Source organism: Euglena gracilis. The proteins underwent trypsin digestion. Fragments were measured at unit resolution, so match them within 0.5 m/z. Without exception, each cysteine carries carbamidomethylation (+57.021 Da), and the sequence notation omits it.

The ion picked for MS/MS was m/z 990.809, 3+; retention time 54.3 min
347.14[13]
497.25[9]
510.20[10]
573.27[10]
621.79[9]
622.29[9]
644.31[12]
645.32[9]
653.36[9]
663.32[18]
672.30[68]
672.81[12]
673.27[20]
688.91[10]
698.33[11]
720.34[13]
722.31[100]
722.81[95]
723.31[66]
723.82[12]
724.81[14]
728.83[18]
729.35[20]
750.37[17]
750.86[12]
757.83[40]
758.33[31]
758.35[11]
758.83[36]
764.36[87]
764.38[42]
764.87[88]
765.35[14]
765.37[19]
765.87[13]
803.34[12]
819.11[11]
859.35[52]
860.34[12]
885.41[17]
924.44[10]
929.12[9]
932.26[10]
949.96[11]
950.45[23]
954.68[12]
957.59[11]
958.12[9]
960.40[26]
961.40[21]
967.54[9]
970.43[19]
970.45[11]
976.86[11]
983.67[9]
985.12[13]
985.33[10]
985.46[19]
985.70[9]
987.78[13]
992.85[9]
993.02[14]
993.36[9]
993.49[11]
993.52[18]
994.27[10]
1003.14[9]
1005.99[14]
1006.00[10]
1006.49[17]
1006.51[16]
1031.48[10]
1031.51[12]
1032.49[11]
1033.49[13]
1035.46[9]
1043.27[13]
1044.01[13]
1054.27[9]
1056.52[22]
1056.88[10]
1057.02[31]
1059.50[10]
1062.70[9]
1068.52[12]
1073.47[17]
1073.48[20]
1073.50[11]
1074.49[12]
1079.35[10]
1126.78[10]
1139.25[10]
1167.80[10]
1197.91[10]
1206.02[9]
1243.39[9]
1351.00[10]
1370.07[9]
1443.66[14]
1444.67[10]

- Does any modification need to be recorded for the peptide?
  The answer is no.

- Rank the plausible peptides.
  SDERPLWFPNTLAPSWLTGEYYGDR [99%]

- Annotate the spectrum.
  {"y3": 347.14, "y4": 510.20, "b11++": 672.30, "b6": 698.33, "y12++": 722.31, "b12++": 728.83, "y13++": 757.83, "b13++": 764.87, "y7": 859.35, "y7 13C": 860.34, "y8": 960.40, "y17++": 970.43, "parent-H2O+++": 985.12, "b17++": 1005.99, "b8": 1031.51, "y18++": 1044.01, "b18++": 1057.02, "y9": 1073.48, "y12": 1443.66, "y12 13C": 1444.67}

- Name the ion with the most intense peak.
  Peak at m/z 722.31, assigned y12++: the last 12 residues (PSWLTGEYYGDR), charge 2+.

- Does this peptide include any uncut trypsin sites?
  No missed sites.